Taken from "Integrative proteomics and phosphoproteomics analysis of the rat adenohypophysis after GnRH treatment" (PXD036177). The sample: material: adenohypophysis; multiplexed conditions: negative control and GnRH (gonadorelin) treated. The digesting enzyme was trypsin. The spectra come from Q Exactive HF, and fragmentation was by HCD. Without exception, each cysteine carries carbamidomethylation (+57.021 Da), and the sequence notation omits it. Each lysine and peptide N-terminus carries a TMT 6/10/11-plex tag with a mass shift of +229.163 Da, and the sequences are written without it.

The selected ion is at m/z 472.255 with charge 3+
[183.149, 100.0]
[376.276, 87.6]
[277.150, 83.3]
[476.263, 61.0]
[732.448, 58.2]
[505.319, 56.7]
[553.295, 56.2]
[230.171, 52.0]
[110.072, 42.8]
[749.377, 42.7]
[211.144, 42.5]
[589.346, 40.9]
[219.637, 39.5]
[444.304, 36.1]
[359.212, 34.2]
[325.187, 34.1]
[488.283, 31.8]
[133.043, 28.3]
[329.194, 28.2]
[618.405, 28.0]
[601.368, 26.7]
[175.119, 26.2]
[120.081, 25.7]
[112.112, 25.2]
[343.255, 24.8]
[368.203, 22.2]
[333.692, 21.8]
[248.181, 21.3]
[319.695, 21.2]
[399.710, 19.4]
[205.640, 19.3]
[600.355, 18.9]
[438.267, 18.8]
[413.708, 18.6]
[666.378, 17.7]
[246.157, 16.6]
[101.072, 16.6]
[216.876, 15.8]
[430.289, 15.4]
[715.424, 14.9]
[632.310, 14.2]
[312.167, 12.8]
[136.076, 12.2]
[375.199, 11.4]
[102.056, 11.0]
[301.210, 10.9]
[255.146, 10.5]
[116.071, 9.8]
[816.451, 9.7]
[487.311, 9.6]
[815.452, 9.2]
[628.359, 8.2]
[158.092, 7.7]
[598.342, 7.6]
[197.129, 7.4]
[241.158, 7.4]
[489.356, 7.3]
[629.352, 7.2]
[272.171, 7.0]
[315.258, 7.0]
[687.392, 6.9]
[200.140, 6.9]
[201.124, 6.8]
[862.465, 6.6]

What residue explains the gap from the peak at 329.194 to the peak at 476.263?
The difference is 147.069, which corresponds to phenylalanine (F), residue mass 147.068.

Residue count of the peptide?
10 residues in total.

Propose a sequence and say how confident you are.
AHDLCLFGPR
Chance of being right: 99%
Next best: -

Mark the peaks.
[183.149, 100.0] n/a
[376.276, 87.6] n/a
[277.150, 83.3] b3++
[476.263, 61.0] y4
[732.448, 58.2] n/a
[505.319, 56.7] n/a
[553.295, 56.2] b3
[230.171, 52.0] intact tag
[110.072, 42.8] immonium H
[749.377, 42.7] y6
[211.144, 42.5] n/a
[589.346, 40.9] y5
[219.637, 39.5] b2++
[444.304, 36.1] n/a
[359.212, 34.2] n/a
[325.187, 34.1] n/a
[488.283, 31.8] n/a
[133.043, 28.3] immonium C(cam)
[329.194, 28.2] y3
[618.405, 28.0] n/a
[601.368, 26.7] n/a
[175.119, 26.2] y1
[120.081, 25.7] immonium F
[112.112, 25.2] n/a
[343.255, 24.8] n/a
[368.203, 22.2] n/a
[333.692, 21.8] b4++
[248.181, 21.3] n/a
[319.695, 21.2] n/a
[399.710, 19.4] n/a
[205.640, 19.3] n/a
[600.355, 18.9] n/a
[438.267, 18.8] b2
[413.708, 18.6] b5++
[666.378, 17.7] b4
[246.157, 16.6] n/a
[101.072, 16.6] n/a
[216.876, 15.8] n/a
[430.289, 15.4] n/a
[715.424, 14.9] n/a
[632.310, 14.2] n/a
[312.167, 12.8] y3-NH3
[136.076, 12.2] n/a
[375.199, 11.4] n/a
[102.056, 11.0] n/a
[301.210, 10.9] b1
[255.146, 10.5] y2-NH3
[116.071, 9.8] n/a
[816.451, 9.7] n/a
[487.311, 9.6] n/a
[815.452, 9.2] n/a
[628.359, 8.2] n/a
[158.092, 7.7] y1-NH3
[598.342, 7.6] n/a
[197.129, 7.4] n/a
[241.158, 7.4] n/a
[489.356, 7.3] n/a
[629.352, 7.2] n/a
[272.171, 7.0] y2
[315.258, 7.0] n/a
[687.392, 6.9] n/a
[200.140, 6.9] n/a
[201.124, 6.8] n/a
[862.465, 6.6] y7